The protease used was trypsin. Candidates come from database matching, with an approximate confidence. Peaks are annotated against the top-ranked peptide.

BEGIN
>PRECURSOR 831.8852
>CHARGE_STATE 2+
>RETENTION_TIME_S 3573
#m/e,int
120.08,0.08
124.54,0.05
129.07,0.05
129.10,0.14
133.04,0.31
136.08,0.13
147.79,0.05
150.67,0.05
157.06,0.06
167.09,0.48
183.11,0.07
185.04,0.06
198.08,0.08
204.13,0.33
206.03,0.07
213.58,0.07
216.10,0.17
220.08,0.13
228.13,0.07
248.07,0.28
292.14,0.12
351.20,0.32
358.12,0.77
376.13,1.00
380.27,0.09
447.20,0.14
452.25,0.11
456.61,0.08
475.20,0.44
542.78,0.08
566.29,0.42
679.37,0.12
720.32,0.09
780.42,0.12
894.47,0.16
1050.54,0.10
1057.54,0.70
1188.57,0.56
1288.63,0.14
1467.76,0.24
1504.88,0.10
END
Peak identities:
  204.13 y2 +GK
  351.20 y3 +F
  452.25 y4 +T
  566.29 y5 +N
  679.37 y6 +I
  780.42 y7 +T
  894.47 y8 +N
  1057.54 y9 +Y
  1188.57 y10 +M
  248.07 b2 +C(+57.02)S
  376.13 b3 +Q
  475.20 b4 +V
  129.10 y1-H2O
  358.12 b3-H2O
  133.04 a1
  220.08 a2
  447.20 a4
  198.08 internal SQ-H2O
  216.10 internal SQ
  228.13 internal QV
  120.08 imm F
  136.08 imm Y
Shortlist:
* C(+57.02)SQVMYNTINTFGK - secure
Modifications: carbamidomethylation on C1 | Calculated monoisotopic mass: 1661.7542 Da | Backbone bonds with an ion: 11 of 13